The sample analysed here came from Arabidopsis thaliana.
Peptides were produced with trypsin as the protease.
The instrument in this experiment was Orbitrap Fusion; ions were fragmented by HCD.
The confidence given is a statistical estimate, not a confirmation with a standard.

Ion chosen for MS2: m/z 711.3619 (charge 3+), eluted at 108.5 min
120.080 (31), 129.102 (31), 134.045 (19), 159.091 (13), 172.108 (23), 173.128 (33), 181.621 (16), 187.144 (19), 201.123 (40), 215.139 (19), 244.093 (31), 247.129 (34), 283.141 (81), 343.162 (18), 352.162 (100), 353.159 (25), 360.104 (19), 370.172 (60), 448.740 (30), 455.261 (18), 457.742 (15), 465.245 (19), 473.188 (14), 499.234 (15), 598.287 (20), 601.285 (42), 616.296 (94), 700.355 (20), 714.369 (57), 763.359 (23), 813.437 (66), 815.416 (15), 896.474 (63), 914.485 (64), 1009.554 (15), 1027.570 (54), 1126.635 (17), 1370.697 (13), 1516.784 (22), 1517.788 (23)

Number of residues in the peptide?
Its length is 19 residues.

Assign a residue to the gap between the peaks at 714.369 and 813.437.
The match is valine (V): gap 99.068, residue mass 99.068.

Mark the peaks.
[(134.045, "y1 +D"), (247.129, "y2 +I"), (616.296, "y6"), (763.359, "y7 +F"), (601.285, "b5"), (714.369, "b6 +I"), (813.437, "b7 +V"), (914.485, "b8 +T"), (457.742, "b8++"), (1027.570, "b9 +L"), (1126.635, "b10 +V"), (1516.784, "b13 +DQF"), (598.287, "y6-H2O"), (896.474, "b8-H2O"), (448.740, "b8-H2O++"), (1009.554, "b9-H2O"), (173.128, "internal-VT-CO"), (187.144, "internal-TL-CO"), (201.123, "internal-VT"), (215.139, "internal-TL"), (244.093, "internal-DQ"), (283.141, "internal-PGQ"), (343.162, "internal-VDQ"), (360.104, "internal-DED"), (370.172, "internal-PGQS"), (473.188, "internal-DEDI"), (120.080, "imm. F"), (1517.788, "b13 isotope")]

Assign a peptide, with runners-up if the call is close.
  IKDEDIVTLVDQFPGQSID 99%

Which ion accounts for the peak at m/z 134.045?
The ion y1 accounts for m/z 134.045: the last residue (D), charge 1+.

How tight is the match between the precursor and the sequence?
That is an error of -2.2 ppm, since the calculated m/z is 711.3634.

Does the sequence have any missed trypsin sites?
n = 1; after K2.

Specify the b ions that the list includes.
b5, b6, b7, b8, b9, b10 and b13.